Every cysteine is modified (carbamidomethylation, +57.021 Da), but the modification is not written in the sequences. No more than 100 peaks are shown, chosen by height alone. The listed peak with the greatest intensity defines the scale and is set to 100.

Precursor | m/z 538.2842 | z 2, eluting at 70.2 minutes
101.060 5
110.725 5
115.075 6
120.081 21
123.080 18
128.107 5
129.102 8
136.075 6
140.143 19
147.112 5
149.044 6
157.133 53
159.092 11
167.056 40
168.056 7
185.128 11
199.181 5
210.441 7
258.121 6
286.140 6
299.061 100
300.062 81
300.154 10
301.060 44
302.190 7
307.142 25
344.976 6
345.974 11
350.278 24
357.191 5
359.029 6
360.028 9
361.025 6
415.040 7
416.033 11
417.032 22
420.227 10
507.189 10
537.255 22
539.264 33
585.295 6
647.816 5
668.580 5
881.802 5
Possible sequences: {"AIDVAWLCK": 0.98}
Chemical formula: C49H78N12O13S; Calculated monoisotopic mass: 1074.5532 Da; Precursor error: +0.6 ppm; Share of listed intensity explained: 20%; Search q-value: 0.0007; Observed mass: 1074.554 Da; Order not fixed by the main ion series: A1-I2, V4-W6
Fragment assignments:
129.102 y1-H2O
147.112 y1
157.133 a2
159.092 imm. W
185.128 b2
286.140 internal DVA
300.154 b3
307.142 y2
357.191 internal VAW
420.227 y3

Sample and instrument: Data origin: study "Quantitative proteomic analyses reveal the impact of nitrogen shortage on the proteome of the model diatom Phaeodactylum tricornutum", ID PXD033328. Sample: Phaeodactylum tricornutum. Experimental condition: strain: Pt1 CCMP2561; material: cells; time: 7 days. Protease for the digest: trypsin. Instrument: Q Exactive HF (fragmentation by HCD).